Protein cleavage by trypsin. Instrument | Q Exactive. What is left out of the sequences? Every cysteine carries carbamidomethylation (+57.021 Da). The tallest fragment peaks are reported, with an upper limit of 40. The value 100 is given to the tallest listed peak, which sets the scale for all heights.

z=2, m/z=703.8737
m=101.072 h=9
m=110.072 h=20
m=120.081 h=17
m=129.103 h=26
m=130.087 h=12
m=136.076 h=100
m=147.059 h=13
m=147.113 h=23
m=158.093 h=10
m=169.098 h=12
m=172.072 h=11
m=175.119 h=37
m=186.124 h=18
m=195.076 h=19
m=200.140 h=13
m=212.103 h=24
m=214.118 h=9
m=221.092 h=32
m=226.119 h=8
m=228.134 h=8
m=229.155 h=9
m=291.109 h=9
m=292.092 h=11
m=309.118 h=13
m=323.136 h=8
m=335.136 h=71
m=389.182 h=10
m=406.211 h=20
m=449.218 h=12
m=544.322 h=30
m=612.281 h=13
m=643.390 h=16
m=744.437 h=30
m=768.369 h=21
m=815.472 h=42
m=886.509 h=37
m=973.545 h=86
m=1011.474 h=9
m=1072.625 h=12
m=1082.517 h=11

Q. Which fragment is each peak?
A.
y1 +R 175.119
y5 544.322
y6 +V 643.390
y7 +T 744.437
y8 +A 815.472
y9 +A 886.509
y10 +S 973.545
b2 +YG 221.092
b3 +N 335.136
y1-NH3 158.093
internal GN 172.072
internal NV-CO 186.124
internal NV 214.118
internal VGA 228.134
Q immonium 101.072
Y immonium 136.076

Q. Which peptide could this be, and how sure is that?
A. YGNVSAATVGAIQR
Est. probability: 99%
Looks chimeric with: NPNAGWGVYCAAK (2+), giving y1 147.113, b2 212.103, y4 449.218, y5 612.281, y7 768.369, y9 1011.474, y10 1082.517